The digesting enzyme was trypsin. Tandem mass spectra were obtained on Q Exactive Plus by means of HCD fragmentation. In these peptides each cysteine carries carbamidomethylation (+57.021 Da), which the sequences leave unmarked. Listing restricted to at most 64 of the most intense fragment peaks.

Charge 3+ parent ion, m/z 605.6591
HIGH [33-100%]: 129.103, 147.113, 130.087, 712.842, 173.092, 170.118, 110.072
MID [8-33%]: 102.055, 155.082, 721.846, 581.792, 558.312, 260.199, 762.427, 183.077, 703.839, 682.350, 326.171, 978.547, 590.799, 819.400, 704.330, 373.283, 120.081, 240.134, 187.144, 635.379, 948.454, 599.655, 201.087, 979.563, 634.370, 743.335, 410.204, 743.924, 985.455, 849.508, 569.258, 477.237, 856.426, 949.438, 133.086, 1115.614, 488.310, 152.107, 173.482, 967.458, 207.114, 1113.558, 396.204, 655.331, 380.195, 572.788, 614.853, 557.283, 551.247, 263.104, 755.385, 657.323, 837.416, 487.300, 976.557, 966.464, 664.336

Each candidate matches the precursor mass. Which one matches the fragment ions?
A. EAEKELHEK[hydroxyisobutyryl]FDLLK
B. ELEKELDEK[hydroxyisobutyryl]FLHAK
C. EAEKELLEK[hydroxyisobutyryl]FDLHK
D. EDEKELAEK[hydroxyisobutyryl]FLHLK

The answer is A.

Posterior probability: 0.90
Matched peaks:
147.113,y_1+
260.199,y_2+
373.283,y_3+
187.144,y_3++
488.310,y_4+
635.379,y_5+
849.508,y_6+
978.547,y_7+
1115.614,y_8+
558.312,y_8++
614.853,y_9++
201.087,b_2+
837.416,b_7+
966.464,b_8+
590.799,b_9++
664.336,b_10++
721.846,b_11++
129.103,y_1-H2O+
130.087,y_1-NH3+
183.077,b_2-H2O+
569.258,b_5-H2O+
682.350,b_6-H2O+
819.400,b_7-H2O+
410.204,b_7-H2O++
948.454,b_8-H2O+
949.438,b_8-NH3+
581.792,b_9-H2O++
655.331,b_10-H2O++
712.842,b_11-H2O++
102.055,a_1+
173.092,a_2+
599.655,p-H2O+++
263.104,int. FD
380.195,int. ELH
477.237,int. K[hydroxyisobutyryl]FD
110.072,immonium H
120.081,immonium F